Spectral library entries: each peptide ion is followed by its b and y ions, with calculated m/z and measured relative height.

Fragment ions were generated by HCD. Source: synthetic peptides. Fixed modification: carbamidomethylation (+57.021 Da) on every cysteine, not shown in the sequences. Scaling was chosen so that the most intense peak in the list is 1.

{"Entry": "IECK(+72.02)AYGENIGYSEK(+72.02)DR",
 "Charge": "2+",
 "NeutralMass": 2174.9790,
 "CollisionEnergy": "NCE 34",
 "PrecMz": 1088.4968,
 "masses": [1686.732, 1502.676, 1339.612, 1282.591, 1153.548, 926.421, 843.869, 735.832, 706.337, 243.134, 175.119],
 "heights": [0.63, 0.40, 0.50, 0.44, 0.53, 0.75, 0.57, 0.36, 0.41, 0.61, 1.00],
 "annotation": ["b14", "y12", "y11", "y10", "y9", "y7", "b14^2+", "b12^2+", "y5", "b2", "y1"]}

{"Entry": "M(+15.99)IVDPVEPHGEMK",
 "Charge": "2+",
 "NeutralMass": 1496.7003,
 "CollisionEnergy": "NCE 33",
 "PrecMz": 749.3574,
 "masses": [1350.672, 1237.588, 1220.562, 1138.520, 1023.493, 926.440, 827.372, 800.386, 698.329, 671.343, 601.276, 572.275, 569.763, 512.250, 475.222, 464.217, 407.196, 360.195, 278.153, 261.127, 147.113],
 "heights": [0.01, 0.31, 0.02, 0.39, 1.00, 0.07, 0.13, 0.01, 0.69, 0.02, 0.08, 0.01, 0.02, 0.13, 0.12, 0.13, 0.01, 0.40, 0.06, 0.48, 0.05],
 "annotation": ["y12", "y11", "b11", "y10", "y9", "y8", "y7", "b7", "y6", "b6", "y5", "b5", "y10^2+", "y9^2+", "b4", "y4", "y3", "b3", "y2", "b2", "y1"]}

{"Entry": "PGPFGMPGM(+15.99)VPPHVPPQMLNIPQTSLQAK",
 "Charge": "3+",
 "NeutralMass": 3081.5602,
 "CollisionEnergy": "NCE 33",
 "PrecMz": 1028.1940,
 "masses": [1665.899, 1417.676, 1318.607, 1099.611, 1049.507, 987.443, 985.568, 888.374, 872.484, 833.453, 659.807, 647.372, 587.265, 546.325, 459.293, 399.203, 346.208, 252.134, 218.150, 155.081, 147.113],
 "heights": [0.34, 0.23, 0.14, 0.13, 0.08, 0.58, 0.09, 0.15, 0.84, 1.00, 0.13, 0.08, 0.14, 0.08, 0.10, 0.14, 0.06, 0.07, 0.13, 0.09, 0.10],
 "annotation": ["y15", "b14", "b13", "y10", "b20^2+", "b10", "y9", "b9", "y8", "y15^2+", "b13^2+", "y6", "b6", "y5", "y4", "b4", "y3", "b3", "y2", "b2", "y1"]}

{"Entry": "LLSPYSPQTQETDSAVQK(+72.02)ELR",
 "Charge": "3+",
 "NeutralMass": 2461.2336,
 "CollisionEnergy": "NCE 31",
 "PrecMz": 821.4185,
 "masses": [1801.893, 1576.781, 1218.632, 1117.585, 1075.024, 1002.558, 915.526, 901.450, 886.467, 844.489, 745.420, 738.370, 617.362, 574.324, 422.748, 417.246, 411.260, 373.214, 314.207, 288.203, 227.175, 175.119],
 "heights": [0.01, 0.02, 0.29, 0.18, 0.09, 0.12, 0.15, 0.07, 0.02, 0.42, 0.39, 0.11, 0.24, 0.10, 0.07, 0.13, 0.03, 0.20, 0.24, 0.17, 0.25, 1.00],
 "annotation": ["y15", "y13", "y10", "y9", "y18^2+", "y8", "y7", "y15^2+", "b8", "y6", "y5", "y12^2+", "y4", "b5", "y6^2+", "y3", "b4", "y5^2+", "b3", "y2", "b2", "y1"]}

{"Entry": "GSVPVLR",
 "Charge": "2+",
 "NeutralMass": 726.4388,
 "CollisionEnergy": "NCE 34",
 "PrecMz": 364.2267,
 "masses": [583.393, 484.324, 387.271, 288.203, 242.666, 175.119, 145.061],
 "heights": [0.05, 1.00, 0.29, 0.16, 0.23, 0.32, 0.04],
 "annotation": ["y5", "y4", "y3", "y2", "y4^2+", "y1", "b2"]}

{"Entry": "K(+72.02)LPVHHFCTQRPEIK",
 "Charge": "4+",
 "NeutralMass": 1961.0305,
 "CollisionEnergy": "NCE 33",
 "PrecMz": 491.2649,
 "masses": [871.500, 486.292, 439.224, 314.207, 291.171, 262.154, 260.197, 147.113],
 "heights": [0.06, 0.06, 0.04, 0.14, 0.05, 0.05, 0.73, 1.00],
 "annotation": ["y7", "y4", "y10^3+", "b2", "y7^3+", "b6^3+", "y2", "y1"]}

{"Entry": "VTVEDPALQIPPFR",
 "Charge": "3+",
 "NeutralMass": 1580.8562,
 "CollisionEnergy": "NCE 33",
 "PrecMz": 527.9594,
 "masses": [1038.609, 953.494, 870.520, 825.435, 757.436, 712.351, 629.377, 544.261, 519.808, 516.293, 429.234, 419.240, 300.192, 258.650, 201.123, 175.119],
 "heights": [0.03, 0.04, 0.05, 0.06, 0.16, 0.19, 0.20, 0.09, 0.02, 1.00, 0.13, 0.15, 0.08, 0.19, 0.13, 0.12],
 "annotation": ["y9", "b9", "y7", "b8", "y6", "b7", "y5", "b5", "y9^2+", "y4", "b4", "y3", "b3", "y4^2+", "b2", "y1"]}

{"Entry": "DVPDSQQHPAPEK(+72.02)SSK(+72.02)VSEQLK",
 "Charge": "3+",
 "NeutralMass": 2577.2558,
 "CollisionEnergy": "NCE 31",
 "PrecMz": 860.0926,
 "masses": [1671.880, 1588.724, 1503.790, 1406.737, 1277.695, 1232.122, 1182.588, 1172.533, 1134.061, 1077.579, 1076.548, 1075.480, 1004.443, 990.547, 969.002, 904.973, 903.515, 836.444, 752.399, 703.398, 642.273, 639.351, 604.330, 427.182, 388.255, 312.155, 260.197, 215.103, 147.113],
 "heights": [0.09, 0.03, 0.44, 0.02, 0.18, 0.03, 1.00, 0.10, 0.29, 0.81, 0.32, 0.27, 0.18, 0.71, 0.11, 0.10, 0.24, 0.60, 0.77, 0.38, 0.09, 0.03, 0.36, 0.09, 0.26, 0.09, 0.10, 0.48, 0.82],
 "annotation": ["y14", "b14", "y12", "y11", "y10", "y21^2+", "y20^2+", "b11", "y19^2+", "y9", "y18^2+", "b10", "b9", "y8", "y16^2+", "y15^2+", "y7", "y14^2+", "y12^2+", "y6", "b6", "y10^2+", "y5", "b4", "y3", "b3", "y2", "b2", "y1"]}

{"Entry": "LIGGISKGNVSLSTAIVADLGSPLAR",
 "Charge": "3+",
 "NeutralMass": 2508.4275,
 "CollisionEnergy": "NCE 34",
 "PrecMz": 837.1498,
 "masses": [1198.679, 1182.684, 1168.165, 1142.137, 1113.626, 1085.115, 1027.578, 1026.594, 985.057, 955.552, 921.010, 899.495, 899.009, 892.499, 541.334, 357.219, 341.218, 284.197, 227.175, 175.119],
 "heights": [0.17, 0.25, 0.55, 1.00, 0.11, 0.11, 0.10, 0.11, 0.33, 0.06, 0.43, 0.04, 0.05, 0.04, 0.05, 0.03, 0.20, 0.10, 0.35, 0.03],
 "annotation": ["y25^2+", "y12", "b25^2+", "y24^2+", "y23^2+", "y22^2+", "b22^2+", "b11", "y20^2+", "b20^2+", "y19^2+", "y9", "b19^2+", "y18^2+", "b6", "y7^2+", "b4", "b3", "b2", "y1"]}